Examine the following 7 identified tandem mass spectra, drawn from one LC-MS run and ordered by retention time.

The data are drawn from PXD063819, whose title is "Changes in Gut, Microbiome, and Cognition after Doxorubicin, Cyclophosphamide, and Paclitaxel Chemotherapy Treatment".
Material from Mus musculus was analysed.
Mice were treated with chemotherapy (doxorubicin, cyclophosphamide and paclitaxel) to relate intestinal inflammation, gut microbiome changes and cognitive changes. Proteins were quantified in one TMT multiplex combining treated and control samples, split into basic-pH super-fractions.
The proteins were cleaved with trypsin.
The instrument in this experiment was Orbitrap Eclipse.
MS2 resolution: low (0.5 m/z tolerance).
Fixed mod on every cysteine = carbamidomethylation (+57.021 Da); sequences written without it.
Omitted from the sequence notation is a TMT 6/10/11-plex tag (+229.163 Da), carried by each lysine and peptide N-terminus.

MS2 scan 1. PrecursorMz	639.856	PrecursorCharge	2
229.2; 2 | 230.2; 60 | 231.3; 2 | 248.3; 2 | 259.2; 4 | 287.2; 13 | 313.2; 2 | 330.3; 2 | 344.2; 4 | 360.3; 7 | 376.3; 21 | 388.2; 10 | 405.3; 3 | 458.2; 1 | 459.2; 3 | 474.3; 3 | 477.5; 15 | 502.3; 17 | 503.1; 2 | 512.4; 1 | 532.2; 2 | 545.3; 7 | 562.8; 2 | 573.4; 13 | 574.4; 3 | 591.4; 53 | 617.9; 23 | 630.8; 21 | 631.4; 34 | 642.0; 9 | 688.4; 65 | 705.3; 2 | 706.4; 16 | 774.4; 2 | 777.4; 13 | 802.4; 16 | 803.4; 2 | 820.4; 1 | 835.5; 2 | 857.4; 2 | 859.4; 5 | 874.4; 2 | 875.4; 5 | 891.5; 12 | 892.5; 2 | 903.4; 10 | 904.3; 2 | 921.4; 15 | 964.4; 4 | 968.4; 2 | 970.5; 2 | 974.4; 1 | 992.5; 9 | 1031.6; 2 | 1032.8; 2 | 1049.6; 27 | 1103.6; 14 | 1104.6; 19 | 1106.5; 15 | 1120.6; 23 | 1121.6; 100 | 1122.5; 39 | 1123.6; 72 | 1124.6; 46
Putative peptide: GTNADNTK [99%]
Calculated monoisotopic mass: 1277.6981 Da | Explained intensity: 38% | Protein match: Villin-1 (Vil1, Q62468) | Protein's organism: Mus musculus
Labelled peaks: a1 at 259.2; b1 at 287.2; a2 at 360.3; y1 at 376.3; b2 at 388.2; a3 at 474.3; y2 at 477.5; b3 at 502.3; b3 M+1 at 503.1; a4 at 545.3; b4 at 573.4; y3 at 591.4; precursor-H2O++ at 630.8; b5 at 688.4; y4 at 706.4; y5 at 777.4; b6 at 802.4; b6 M+1 at 803.4; y6-NH3 at 874.4; a7 at 875.4; y6 at 891.5; y6 M+1 at 892.5; b7 at 903.4; b7 M+1 at 904.3; y7 at 992.5

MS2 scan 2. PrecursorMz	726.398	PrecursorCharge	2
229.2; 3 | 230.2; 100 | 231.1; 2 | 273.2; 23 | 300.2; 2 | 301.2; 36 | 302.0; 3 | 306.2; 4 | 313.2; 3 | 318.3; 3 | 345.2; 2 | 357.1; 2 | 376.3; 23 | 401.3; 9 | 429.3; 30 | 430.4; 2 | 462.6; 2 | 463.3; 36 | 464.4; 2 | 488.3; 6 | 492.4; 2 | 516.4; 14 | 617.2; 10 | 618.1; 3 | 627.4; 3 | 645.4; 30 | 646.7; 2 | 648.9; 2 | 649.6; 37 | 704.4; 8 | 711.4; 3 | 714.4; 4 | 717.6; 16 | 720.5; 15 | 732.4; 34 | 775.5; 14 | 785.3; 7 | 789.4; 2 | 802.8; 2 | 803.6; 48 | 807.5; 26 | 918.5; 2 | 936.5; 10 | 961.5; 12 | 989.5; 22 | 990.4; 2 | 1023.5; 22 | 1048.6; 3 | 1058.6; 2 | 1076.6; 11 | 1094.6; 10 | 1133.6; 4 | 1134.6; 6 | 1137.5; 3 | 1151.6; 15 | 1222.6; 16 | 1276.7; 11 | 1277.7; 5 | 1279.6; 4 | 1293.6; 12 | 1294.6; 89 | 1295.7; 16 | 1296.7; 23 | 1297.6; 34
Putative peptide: AQSESAWSK [99%]
Calculated monoisotopic mass: 1450.7822 Da | Explained intensity: 59%
Labelled peaks: a1 at 273.2; b1 at 301.2; y1 at 376.3; a2 at 401.3; b2 at 429.3; b2 M+1 at 430.4; y2 at 463.3; y2 M+1 at 464.4; a3 at 488.3; b3 at 516.4; b4-H2O at 627.4; b4 at 645.4; y3 at 649.6; a5 at 704.4; b5-H2O at 714.4; precursor-H2O++ at 717.6; y4 at 720.5; b5 at 732.4; a6 at 775.5; b6-H2O at 785.3; y5-H2O at 789.4; b6 at 803.6; y5 at 807.5; y6-H2O at 918.5; y6 at 936.5; a7 at 961.5; b7 at 989.5; b7 M+1 at 990.4; y7 at 1023.5; a8 at 1048.6; b8-H2O at 1058.6; b8 at 1076.6; y8-H2O at 1133.6; y8-NH3 at 1134.6; y8 at 1151.6

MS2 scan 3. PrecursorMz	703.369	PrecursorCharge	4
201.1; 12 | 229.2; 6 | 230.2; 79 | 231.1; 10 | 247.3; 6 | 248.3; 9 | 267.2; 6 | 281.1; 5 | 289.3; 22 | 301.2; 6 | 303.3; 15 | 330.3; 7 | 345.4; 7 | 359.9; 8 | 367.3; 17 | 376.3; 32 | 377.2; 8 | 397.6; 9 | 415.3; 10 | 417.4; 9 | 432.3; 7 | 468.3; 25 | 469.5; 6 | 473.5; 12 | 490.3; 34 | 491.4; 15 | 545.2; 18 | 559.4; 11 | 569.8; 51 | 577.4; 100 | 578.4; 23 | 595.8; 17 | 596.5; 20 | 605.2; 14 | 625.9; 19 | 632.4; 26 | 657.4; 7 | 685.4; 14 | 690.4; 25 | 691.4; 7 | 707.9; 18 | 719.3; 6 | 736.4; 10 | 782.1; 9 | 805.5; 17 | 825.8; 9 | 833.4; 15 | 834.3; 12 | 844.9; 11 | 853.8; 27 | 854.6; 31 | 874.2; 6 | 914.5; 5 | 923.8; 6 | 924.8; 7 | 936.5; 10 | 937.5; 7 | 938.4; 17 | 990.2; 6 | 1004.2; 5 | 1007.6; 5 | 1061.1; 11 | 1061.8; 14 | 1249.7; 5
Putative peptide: HTHIDKPDCSGPAMDISNK [99%]
Calculated monoisotopic mass: 2809.4460 Da | Explained intensity: 62% | Protein match: Transmembrane 9 superfamily member 2 (Tm9sf2, P58021) | Protein's organism: Mus musculus
Labelled peaks: y3++ at 289.3; b3++ at 303.3; b4++ at 359.9; b1 at 367.3; y1 at 376.3; y1 M+1 at 377.2; b5++ at 417.4; b2 at 468.3; y2 at 490.3; y2 M+1 at 491.4; y3-H2O at 559.4; b11+++ at 569.8; y3 at 577.4; y3 M+1 at 578.4; b6++ at 595.8; b3 at 605.2; b13+++ at 625.9; y4 at 690.4; y4 M+1 at 691.4; b15+++ at 707.9; y16+++ at 736.4; b9++ at 782.1; y5 at 805.5; b10++ at 825.8; b5 at 833.4; b11-H2O++ at 844.9; b11++ at 853.8; y6 at 936.5; y6 M+1 at 937.5; b13++ at 938.4; y7 at 1007.6; b15++ at 1061.1

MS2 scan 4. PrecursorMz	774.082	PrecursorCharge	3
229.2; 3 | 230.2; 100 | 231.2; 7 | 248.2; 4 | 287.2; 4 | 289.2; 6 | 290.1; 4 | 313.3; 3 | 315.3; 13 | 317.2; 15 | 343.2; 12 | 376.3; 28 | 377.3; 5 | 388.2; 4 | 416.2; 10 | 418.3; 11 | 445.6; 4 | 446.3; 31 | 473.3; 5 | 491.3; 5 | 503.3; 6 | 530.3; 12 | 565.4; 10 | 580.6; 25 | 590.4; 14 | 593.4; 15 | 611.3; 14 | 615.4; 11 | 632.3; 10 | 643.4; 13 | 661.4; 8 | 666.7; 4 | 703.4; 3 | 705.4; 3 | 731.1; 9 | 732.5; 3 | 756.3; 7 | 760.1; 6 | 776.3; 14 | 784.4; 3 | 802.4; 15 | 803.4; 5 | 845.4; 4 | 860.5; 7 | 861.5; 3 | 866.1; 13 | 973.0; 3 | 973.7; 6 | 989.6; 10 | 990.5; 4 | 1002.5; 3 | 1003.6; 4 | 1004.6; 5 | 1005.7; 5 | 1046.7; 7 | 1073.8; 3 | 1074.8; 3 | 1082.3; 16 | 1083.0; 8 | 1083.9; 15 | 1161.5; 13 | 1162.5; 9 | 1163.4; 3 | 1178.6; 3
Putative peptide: ICEVEEGDKPDVDK [99%]
Calculated monoisotopic mass: 2319.2237 Da | Explained intensity: 36% | Protein match: Retinaldehyde dehydrogenase 3 (Aldh1a3, Q9JHW9) | Protein's organism: Mus musculus
Labelled peaks: a1 at 315.3; b1 at 343.2; y1 at 376.3; y1 M+1 at 377.3; y2-H2O at 473.3; y2 at 491.3; b2 at 503.3; y6++ at 580.6; y3 at 590.4; b3 at 632.3; a4 at 703.4; y4 at 705.4; y9++ at 731.1; b9++ at 760.1; y5-H2O at 784.4; y5 at 802.4; y5 M+1 at 803.4; b5 at 860.5; b5 M+1 at 861.5; b11++ at 866.1; b13++ at 973.0; y13++ or b6 at 989.6; b8 at 1161.5; b8 M+1 at 1162.5

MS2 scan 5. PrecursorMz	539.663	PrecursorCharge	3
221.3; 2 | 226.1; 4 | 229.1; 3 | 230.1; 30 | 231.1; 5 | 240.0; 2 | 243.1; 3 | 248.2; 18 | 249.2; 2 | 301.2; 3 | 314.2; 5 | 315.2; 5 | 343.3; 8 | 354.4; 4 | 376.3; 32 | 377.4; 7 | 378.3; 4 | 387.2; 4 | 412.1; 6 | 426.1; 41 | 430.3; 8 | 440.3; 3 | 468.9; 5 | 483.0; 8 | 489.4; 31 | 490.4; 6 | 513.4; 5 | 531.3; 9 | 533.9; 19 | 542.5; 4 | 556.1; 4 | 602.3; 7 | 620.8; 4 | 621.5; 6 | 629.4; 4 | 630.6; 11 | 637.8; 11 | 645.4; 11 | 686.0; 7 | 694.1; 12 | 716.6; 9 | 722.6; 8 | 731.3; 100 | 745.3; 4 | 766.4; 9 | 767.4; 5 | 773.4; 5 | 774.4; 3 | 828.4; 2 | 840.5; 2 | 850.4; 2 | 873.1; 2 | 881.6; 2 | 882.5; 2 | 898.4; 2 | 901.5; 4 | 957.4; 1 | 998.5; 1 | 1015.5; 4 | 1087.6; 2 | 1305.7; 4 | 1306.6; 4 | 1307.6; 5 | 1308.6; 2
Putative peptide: LSTNQQNILK [99%]
Calculated monoisotopic mass: 1615.9663 Da | Explained intensity: 36% | Protein match: Transmembrane protein 33 (Tmem33, Q9CR67) | Protein's organism: Mus musculus
Labelled peaks: a1 at 315.2; b1 at 343.3; y1 at 376.3; y1 M+1 at 377.4; b5++ at 387.2; b2 at 430.3; y2 at 489.4; y2 M+1 at 490.4; b3-H2O at 513.4; b3 at 531.3; precursor-H2O+++ at 533.9; y3 at 602.3; b9++ at 621.5; y9++ at 637.8; b4 at 645.4; y4 at 716.6; b5 at 773.4; b5 M+1 at 774.4; b6 at 901.5; b7 at 1015.5

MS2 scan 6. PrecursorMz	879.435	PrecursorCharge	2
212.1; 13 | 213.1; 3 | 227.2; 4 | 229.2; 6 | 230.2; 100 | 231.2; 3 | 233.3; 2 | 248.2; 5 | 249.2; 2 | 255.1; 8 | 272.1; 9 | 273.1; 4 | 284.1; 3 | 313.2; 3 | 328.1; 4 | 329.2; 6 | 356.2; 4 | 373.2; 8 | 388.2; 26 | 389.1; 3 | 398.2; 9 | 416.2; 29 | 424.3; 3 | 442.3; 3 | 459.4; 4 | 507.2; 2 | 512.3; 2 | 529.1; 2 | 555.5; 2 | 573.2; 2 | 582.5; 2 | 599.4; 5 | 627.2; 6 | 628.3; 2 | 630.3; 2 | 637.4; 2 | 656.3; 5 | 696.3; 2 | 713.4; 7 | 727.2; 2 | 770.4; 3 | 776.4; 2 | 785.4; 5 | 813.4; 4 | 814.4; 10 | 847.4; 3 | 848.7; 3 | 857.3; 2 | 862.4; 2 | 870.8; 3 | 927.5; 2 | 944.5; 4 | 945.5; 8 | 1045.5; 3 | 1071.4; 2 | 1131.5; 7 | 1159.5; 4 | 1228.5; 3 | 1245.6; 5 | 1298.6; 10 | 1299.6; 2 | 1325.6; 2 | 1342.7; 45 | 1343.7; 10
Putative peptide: WPNWMTGGPETPR [99%]
Calculated monoisotopic mass: 1756.8558 Da | Explained intensity: 46% | Protein match: Amino acid transporter heavy chain SLC3A1 (Slc3a1, Q91WV7) | Protein's organism: Mus musculus
Labelled peaks: y2-NH3 at 255.1; y2 at 272.1; y3-NH3 at 356.2; y3 at 373.2; a1 at 388.2; b1 at 416.2; b3 at 627.2; b3 M+1 at 628.3; y6 at 656.3; y7-NH3 at 696.3; y7 at 713.4; a4 at 785.4; b4 at 813.4; y8 at 814.4; b5 at 944.5; y9 at 945.5; b6 at 1045.5; b8 at 1159.5; y11-NH3 at 1228.5; y11 at 1245.6; y12-NH3 at 1325.6; y12 at 1342.7; y12 M+1 at 1343.7

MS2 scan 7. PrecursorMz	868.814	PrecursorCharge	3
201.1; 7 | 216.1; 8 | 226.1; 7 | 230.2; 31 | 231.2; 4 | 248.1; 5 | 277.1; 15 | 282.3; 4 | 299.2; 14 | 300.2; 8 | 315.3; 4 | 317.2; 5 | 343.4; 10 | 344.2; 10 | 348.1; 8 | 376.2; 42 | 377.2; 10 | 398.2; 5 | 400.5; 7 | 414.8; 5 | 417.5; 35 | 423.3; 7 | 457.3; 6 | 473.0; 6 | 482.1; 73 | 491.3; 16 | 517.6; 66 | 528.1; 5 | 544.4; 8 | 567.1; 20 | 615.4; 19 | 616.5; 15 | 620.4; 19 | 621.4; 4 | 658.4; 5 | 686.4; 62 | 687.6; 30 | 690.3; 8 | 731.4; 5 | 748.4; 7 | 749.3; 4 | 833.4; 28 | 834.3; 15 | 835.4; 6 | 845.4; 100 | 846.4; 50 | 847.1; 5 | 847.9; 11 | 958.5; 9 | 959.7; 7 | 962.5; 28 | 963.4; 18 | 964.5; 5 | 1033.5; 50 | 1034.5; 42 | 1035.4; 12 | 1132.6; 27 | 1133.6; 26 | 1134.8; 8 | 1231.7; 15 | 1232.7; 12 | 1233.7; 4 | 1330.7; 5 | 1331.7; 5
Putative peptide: INSAAFEAVVVTNTIPQEDK [99%]
Calculated monoisotopic mass: 2603.4212 Da | Explained intensity: 58% | Protein match: Ribose-phosphate pyrophosphokinase 2 (Prps2, Q9CS42) | Protein's organism: Mus musculus
Labelled peaks: a1 at 315.3; y1 at 376.2; y1 M+1 at 377.2; b6++ at 417.5; y5++ at 423.3; b2 at 457.3; y2 at 491.3; b3 at 544.4; b4 at 615.4; y3 at 620.4; y3 M+1 at 621.4; a5 at 658.4; b5 at 686.4; y10++ at 687.6; y4-NH3 at 731.4; y4 at 748.4; y4 M+1 at 749.3; b6 at 833.4; b6 M+1 at 834.3; y5 at 845.4; y5 M+1 at 846.4; y6 at 958.5; b7 at 962.5; b7 M+1 at 963.4; b8 at 1033.5; b9 at 1132.6; b10 at 1231.7; b10 M+1 at 1232.7; b11 at 1330.7; b11 M+1 at 1331.7